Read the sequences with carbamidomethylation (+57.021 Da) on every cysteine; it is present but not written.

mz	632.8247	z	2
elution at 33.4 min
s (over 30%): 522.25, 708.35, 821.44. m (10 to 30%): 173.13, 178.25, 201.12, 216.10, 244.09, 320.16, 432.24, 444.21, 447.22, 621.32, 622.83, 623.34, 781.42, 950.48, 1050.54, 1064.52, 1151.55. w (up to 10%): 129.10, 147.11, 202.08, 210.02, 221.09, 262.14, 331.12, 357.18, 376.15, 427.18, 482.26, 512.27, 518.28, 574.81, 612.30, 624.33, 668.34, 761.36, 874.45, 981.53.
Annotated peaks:
| m/z | ion |
|---|---|
| 147.11 | y1 |
| 262.14 | y2 |
| 522.25 | y4 |
| 621.32 | y5 |
| 708.35 | y6 |
| 821.44 | y7 |
| 950.48 | y8 |
| 1064.52 | y9 |
| 1151.55 | y10 |
| 201.12 | b2 |
| 444.21 | b4 |
| 129.10 | y1-H2O |
| 427.18 | b4-NH3 |
| 173.13 | a2 |
| 202.08 | int. SN |
| 216.10 | int. NE-CO |
| 244.09 | int. NE |
| 331.12 | int. SNE |
| 357.18 | int. NEL |
| 376.15 | int. PYD |
| 447.22 | int. SVPY |
Best candidate: LSNELSVPYDK, probability 99%
Modifications: none; Mass error: +0.1 ppm; Matched intensity: 67%; Backbone bonds with an ion: 9 of 10; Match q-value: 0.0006; Neutral mass: 1263.635 Da; Order taken from the database: P8-Y9

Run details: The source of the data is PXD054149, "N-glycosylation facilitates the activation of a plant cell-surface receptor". Source organism: Arabidopsis thaliana. Sample conditions: material: seedlings, MIK2-HA gel band; genotype: 35S::MIK2-HA overexpression; time: 2 weeks; medium: 1/2 MS plates; extract: anti-HA immunoprecipitation, in-gel trypsin digest. Proteolysis was carried out with trypsin. MS/MS on Orbitrap Fusion Lumos, fragmentation by HCD.